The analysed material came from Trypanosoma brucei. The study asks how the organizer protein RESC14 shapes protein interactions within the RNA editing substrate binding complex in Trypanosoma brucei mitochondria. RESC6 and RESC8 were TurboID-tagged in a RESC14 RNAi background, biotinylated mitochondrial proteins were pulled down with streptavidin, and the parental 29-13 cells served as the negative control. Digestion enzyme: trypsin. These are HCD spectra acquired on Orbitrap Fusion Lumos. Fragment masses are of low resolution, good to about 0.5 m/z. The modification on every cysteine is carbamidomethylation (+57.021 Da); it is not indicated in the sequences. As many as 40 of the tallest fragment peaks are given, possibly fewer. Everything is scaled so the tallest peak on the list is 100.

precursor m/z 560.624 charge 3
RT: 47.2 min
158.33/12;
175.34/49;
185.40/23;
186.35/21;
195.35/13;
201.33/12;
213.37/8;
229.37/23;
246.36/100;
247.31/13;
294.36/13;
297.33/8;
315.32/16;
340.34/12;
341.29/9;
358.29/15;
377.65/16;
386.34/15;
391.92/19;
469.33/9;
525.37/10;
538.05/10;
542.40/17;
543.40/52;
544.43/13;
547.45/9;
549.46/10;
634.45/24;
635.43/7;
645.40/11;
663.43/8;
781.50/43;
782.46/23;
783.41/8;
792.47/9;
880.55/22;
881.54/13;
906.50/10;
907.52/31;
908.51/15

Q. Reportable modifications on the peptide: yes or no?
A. Modifications to report: none.

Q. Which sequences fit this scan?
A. QNYTVGHVFSGLTTR
Certainty: 0.99

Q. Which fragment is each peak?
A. 175.34 (y(1)), 538.05 (y(10)^2+), 547.45 (y(5)), 634.45 (y(6)), 645.40 (b(6)-H2O), 663.43 (b(6)), 781.50 (y(7)), 880.55 (y(8))

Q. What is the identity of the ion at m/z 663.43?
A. Peak at m/z 663.43, assigned b(6): the first 6 residues (QNYTVG), charge 1+.

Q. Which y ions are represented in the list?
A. y1, y5, y6, y7, y8 and y10.